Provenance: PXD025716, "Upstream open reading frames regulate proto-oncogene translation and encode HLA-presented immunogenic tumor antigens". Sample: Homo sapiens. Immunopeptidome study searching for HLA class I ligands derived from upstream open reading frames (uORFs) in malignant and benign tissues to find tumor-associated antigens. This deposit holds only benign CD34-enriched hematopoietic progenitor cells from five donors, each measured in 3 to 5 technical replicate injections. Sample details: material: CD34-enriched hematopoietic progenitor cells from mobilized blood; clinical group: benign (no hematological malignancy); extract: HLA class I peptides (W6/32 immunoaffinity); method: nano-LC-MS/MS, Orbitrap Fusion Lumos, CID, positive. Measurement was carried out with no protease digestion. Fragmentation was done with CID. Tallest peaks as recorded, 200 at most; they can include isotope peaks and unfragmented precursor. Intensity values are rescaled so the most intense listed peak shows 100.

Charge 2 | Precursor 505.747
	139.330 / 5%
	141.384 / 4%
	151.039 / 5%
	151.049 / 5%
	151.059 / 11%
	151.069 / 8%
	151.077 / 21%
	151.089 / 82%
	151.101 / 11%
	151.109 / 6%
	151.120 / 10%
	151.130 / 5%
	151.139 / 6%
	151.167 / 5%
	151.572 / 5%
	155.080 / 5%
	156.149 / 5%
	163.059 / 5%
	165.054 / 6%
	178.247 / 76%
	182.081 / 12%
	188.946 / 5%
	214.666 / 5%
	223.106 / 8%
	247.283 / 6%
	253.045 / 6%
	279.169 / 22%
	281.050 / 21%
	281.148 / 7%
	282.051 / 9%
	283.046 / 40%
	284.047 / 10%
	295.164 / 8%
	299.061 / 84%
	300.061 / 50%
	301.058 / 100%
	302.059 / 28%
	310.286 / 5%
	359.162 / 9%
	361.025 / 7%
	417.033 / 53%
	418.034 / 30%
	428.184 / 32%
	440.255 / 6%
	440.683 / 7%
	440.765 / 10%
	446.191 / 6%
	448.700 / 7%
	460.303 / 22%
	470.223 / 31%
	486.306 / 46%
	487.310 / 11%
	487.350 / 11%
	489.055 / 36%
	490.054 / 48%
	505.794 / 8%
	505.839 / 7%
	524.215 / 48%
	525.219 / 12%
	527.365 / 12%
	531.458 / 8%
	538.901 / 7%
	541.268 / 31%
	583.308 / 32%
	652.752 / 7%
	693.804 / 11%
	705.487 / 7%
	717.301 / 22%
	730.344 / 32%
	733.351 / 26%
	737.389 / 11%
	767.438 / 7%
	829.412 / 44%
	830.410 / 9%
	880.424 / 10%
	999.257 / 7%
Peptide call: ADSPVLM(+15.99)VY
Confidence in the match: very high, 99%
Chemical formula: C45H71N9O15S
Monoisotopic mass: 1009.4790 Da
Explained intensity: 17%
Bond coverage: 5 of 8
Source protein: Heterogeneous nuclear ribonucleoprotein L (HNRNPL, P14866)
Location: 379-387
Species: Homo sapiens
Precursor neutral mass: 1009.479 Da
Interpreted peaks: 182.081 (y_1), 281.148 (y_2), 428.184 (y_3), 470.223 (b_5), 541.268 (y_4), 583.308 (b_6), 730.344 (b_7), 737.389 (y_6), 829.412 (b_8), 830.410 (b_8 M+1)